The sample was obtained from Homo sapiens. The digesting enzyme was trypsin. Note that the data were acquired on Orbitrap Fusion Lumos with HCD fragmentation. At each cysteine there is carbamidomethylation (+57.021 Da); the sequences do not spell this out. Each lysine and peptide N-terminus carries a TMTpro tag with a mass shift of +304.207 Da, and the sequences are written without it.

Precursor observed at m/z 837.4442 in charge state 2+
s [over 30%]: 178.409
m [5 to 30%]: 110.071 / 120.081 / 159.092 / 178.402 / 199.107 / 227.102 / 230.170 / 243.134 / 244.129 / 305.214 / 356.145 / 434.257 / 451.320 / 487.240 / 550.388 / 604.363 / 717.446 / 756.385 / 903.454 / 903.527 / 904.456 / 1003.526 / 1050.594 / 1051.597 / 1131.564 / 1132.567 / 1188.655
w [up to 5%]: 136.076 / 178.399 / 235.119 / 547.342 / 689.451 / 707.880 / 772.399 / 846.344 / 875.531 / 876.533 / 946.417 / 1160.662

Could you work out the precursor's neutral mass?
1672.874 Da, where the mass equals 2 times (m/z − 1.00728).

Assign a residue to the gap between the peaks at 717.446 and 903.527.
The separation is 186.081, consistent with tryptophan (W) at residue mass 186.079.

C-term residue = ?
Leucine or isoleucine (L/I)

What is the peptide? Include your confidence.
EIGLWFHPEEL [high]

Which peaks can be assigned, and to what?
| m/z | ion |
|---|---|
| 159.092 | imm W |
| 110.071 | imm H |
| 717.446 | b4 |
| 903.527 | b5 |
| 120.081 | imm F |
| 487.240 | y4 |
| 1050.594 | b6 |
| 356.145 | int(PEE) |
| 434.257 | b1 |
| 243.134 | y2-H2O |
| 604.363 | b3 |
| 305.214 | tag ion |
| 876.533 | a5 iso1 |
| 875.531 | a5 |
| 547.342 | b2 |
| 689.451 | a4 |

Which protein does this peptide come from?
Nucleoside diphosphate kinase A (NME1, P15531), residues 129 to 139.

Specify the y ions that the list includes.
y4.

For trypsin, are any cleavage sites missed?
No, none.